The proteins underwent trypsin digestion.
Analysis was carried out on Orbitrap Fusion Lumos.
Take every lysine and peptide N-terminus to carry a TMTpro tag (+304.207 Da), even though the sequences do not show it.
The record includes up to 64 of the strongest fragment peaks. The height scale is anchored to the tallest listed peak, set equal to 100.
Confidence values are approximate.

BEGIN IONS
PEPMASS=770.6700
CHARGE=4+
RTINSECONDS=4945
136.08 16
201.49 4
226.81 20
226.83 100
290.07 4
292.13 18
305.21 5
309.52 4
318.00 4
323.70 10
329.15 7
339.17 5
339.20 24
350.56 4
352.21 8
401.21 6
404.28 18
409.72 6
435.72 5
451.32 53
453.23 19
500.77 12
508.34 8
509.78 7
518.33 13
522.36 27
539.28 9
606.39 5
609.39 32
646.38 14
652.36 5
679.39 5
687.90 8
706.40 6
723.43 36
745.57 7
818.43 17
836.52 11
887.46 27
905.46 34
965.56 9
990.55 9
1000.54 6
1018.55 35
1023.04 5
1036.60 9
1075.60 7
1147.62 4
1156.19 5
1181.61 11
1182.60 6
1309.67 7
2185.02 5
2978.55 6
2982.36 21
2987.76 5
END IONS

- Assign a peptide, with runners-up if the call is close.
  VNQGDSLYQIDPAPLQAELNSAK
Reliability: 99%

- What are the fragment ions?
  136.08: imm Y, 292.13: internal YQ, 305.21: cleaved tag, 329.15: internal QAE, 339.20: internal PLQ, 404.28: b1, 451.32: y1, 518.33: b2, 522.36: y2, 539.28: internal PLQAE, 609.39: y3, 646.38: b3, 652.36: internal PLQAEL, 679.39: y10-NH3^2+, 687.90: y10^2+, 706.40: y4-NH3, 723.43: y4, 818.43: b5, 836.52: y5, 887.46: b6-H2O, 905.46: b6, 965.56: y6, 990.55: a7, 1000.54: b7-H2O, 1018.55: b7, 1023.04: y16-NH3^2+, 1036.60: y7, 1147.62: y8-NH3, 1181.61: b8, 1309.67: b9

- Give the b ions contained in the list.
  b1, b2, b3, b5, b6, b7, b8 and b9.

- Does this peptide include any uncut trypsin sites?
  Count: 0.

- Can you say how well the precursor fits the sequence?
  The mass error is +0.8 ppm, as the calculated m/z is 770.6693.